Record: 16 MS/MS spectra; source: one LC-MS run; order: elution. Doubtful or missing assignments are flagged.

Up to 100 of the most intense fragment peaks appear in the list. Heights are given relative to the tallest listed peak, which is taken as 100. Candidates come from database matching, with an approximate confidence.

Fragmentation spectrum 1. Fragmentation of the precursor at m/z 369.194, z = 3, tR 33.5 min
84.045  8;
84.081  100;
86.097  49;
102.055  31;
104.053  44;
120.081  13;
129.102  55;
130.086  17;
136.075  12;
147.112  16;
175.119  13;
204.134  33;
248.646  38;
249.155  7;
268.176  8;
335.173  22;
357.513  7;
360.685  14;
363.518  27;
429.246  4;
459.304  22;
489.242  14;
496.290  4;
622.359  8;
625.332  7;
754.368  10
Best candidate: KRIDEEMGK 45% or KRLDEEMGK 45%
Mass alone cannot separate the I and L versions.
Neutral mass: 1104.560 Da
Peak identities, assuming the first:
84.045  immonium E-H2O
84.081  immonium K-NH3
86.097  immonium L/I
102.055  immonium E
104.053  immonium M
129.102  y1-H2O+
130.086  y1-NH3+
147.112  y1+
204.134  y2+
248.646  b4-NH3++
268.176  b2-NH3+
335.173  y3+
363.518  prec-NH3+++
489.242  y8++
496.290  b4-NH3+
625.332  b5-NH3+
754.368  b6-NH3+

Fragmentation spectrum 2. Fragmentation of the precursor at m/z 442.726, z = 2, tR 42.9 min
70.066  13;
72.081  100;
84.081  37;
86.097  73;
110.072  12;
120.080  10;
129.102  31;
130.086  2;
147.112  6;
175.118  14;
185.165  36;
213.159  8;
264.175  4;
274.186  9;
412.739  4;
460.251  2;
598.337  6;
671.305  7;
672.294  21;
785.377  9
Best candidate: not identified
Neutral mass: 883.437 Da

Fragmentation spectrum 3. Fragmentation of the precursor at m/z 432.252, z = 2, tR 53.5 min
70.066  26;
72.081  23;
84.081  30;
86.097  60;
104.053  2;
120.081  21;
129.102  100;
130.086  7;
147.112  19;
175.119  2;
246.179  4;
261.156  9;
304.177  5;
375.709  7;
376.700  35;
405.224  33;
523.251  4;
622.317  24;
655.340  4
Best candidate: unassigned
Neutral mass: 862.489 Da

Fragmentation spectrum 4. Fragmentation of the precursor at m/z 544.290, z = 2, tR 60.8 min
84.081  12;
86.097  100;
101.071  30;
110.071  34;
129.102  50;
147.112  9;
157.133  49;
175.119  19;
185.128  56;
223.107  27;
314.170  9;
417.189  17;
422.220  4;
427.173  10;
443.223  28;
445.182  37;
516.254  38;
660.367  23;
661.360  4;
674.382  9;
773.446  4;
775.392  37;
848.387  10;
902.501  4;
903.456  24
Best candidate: LAQDSGELVR 85%
Monoisotopic mass: 1086.5669 Da | Protein match: Transcriptional regulator, IclR family (PP_2601, Q88JP8) | Neutral mass: 1086.565 Da | Order taken from the database: L1-A2, S5-V9
Peak identities:
86.097  immonium L/I
101.071  immonium Q
157.133  a2+
175.119  y1+
185.128  b2+
443.223  y8-H2O++
660.367  y6+
775.392  y7+
903.456  y8+

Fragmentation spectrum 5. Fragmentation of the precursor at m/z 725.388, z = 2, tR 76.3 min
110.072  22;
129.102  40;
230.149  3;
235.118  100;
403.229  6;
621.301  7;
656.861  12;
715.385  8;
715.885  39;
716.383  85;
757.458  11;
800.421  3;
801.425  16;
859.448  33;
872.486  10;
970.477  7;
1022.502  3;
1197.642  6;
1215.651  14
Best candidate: HPTLEDGVVVGAGAK 90%
Monoisotopic mass: 1448.7623 Da | Neutral mass: 1448.761 Da | Order taken from the database: T3-E5, G7-V10, G11-K15
Peak identities:
110.072  immonium H
129.102  y1-H2O+
235.118  b2+
403.229  y5+
656.861  y14++
716.383  prec-H2O++
757.458  y9+
872.486  y10+
1197.642  y13-H2O+
1215.651  y13+

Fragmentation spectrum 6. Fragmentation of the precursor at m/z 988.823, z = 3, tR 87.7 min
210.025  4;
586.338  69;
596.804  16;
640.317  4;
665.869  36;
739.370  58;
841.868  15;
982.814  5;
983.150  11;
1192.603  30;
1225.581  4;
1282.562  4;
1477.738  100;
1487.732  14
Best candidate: EGTKVEVVEDSSQVPTSPGQHLQGQEAK 60%
Neutral mass: 2963.447 Da
Peak identities:
596.804  y11++
640.317  y12++
739.370  y14++
982.814  prec-H2O+++
983.150  prec-NH3+++
1192.603  y11+
1225.581  y23++
1477.738  y14+
1487.732  b14+

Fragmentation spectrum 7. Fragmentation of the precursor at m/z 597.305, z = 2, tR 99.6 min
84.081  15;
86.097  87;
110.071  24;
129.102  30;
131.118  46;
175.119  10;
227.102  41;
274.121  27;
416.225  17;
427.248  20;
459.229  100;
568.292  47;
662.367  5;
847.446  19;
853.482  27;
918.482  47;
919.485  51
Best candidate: no confident match
Neutral mass: 1192.595 Da

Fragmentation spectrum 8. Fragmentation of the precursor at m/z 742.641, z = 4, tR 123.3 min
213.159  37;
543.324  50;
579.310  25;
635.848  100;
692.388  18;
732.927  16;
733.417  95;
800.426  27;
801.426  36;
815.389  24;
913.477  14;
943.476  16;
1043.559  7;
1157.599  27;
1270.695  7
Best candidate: unassigned
Neutral mass: 2966.535 Da

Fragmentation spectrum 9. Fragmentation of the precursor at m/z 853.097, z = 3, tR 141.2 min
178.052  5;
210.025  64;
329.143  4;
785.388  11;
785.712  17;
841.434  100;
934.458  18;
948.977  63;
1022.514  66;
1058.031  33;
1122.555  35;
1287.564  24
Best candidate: no reliable match
Neutral mass: 2556.269 Da

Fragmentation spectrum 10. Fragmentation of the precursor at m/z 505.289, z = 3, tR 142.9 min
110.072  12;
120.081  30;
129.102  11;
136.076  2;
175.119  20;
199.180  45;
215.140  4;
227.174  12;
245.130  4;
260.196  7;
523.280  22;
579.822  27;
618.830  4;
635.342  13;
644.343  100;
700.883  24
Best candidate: IIEIGC[Carbamidomethyl]VEVIGRR 65% or IIEIGC[Carbamidomethyl]VEVLGRR 25%
Mass alone cannot separate the I and L versions.
Neutral mass: 1512.845 Da
Peak identities, assuming the first:
175.119  y1+
199.180  a2+
227.174  b2+
523.280  y9++
579.822  y10++
635.342  y11-H2O++
644.343  y11++
700.883  y12++

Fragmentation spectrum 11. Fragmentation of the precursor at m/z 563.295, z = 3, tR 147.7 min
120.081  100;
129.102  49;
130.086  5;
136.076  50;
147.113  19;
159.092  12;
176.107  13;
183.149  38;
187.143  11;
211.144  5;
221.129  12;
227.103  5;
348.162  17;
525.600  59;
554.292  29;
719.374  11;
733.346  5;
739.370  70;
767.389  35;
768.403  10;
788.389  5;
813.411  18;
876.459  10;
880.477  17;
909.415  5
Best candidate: IPPEYAHLGSLEFSK 90%
Monoisotopic mass: 1686.8617 Da | Protein match: Aminotransferase (alaC, Q88PN2) | Neutral mass: 1686.863 Da | Order taken from the database: P3-H7, G9-S14
Peak identities:
120.081  immonium F
129.102  y1-H2O+
130.086  y1-NH3+
136.076  immonium Y
147.113  y1+
183.149  a2+
211.144  b2+
227.103  PE internal
525.600  y14+++
739.370  y13++
767.389  y7+
880.477  y8+

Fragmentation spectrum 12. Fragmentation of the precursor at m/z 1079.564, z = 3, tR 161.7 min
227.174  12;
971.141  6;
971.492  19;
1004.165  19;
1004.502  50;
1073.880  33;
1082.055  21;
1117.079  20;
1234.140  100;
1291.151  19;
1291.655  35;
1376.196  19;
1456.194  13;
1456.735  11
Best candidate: ILVC[Carbamidomethyl]GLNPHAGEGGHLGREEIDIIEPTLAR 60%
Neutral mass: 3235.670 Da
Peak identities:
227.174  b2+
971.141  y27+++
1004.165  y28+++
1004.502  y28+++ M+1
1073.880  prec-NH3+++
1117.079  y21++
1234.140  y23++
1291.151  y24++
1291.655  y24++ M+1
1376.196  y26++
1456.194  y27++

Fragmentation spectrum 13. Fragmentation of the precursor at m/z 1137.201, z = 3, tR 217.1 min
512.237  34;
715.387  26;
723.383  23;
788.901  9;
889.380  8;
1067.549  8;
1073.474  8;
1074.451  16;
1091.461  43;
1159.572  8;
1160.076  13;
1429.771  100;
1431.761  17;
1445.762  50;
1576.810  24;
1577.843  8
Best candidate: not identified
Neutral mass: 3408.581 Da

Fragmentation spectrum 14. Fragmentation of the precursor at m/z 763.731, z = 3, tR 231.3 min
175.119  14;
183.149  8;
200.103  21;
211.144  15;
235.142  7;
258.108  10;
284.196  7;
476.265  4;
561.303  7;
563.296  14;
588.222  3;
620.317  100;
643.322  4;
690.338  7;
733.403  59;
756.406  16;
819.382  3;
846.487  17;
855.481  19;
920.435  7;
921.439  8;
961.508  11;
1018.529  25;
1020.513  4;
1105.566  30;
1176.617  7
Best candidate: unknown
Neutral mass: 2288.171 Da

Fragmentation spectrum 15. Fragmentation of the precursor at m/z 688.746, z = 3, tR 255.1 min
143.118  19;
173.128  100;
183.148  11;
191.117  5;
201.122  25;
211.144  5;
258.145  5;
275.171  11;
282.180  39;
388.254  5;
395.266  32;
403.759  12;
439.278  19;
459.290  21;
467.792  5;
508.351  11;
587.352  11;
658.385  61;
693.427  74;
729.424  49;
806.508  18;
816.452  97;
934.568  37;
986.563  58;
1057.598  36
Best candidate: not identified
Neutral mass: 2063.216 Da

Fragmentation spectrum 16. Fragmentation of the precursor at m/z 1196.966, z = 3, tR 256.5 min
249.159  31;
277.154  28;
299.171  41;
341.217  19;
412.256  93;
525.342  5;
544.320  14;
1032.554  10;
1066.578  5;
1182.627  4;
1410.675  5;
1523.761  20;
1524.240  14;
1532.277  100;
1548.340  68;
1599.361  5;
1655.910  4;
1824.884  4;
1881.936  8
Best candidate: LINALPASADISKVEIAGPGFLNFFQNTDALANR selected as M+1 60%
Neutral mass: 3587.876 Da (M+1 peak)
Peak identities:
299.171  INA internal
341.217  b3+
412.256  b4+
525.342  b5+
544.320  y5+
1410.675  y12+
1523.761  y13+
1532.277  y29++
1824.884  y16+
1881.936  y17+

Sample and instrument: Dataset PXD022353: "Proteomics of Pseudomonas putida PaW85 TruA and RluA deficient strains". Sample source (organism): Pseudomonas putida KT2440. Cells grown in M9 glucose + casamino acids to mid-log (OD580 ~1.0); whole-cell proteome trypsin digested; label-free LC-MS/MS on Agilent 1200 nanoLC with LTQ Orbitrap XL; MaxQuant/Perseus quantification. Recorded for this sample: strain: PaW85 (KT2440 isogenic); material: whole cells; genotype: wild type; medium: M9 glucose + casamino acids; time: mid-log phase. The digest was prepared with trypsin. The mass spectrometer used for acquisition was LTQ Orbitrap XL.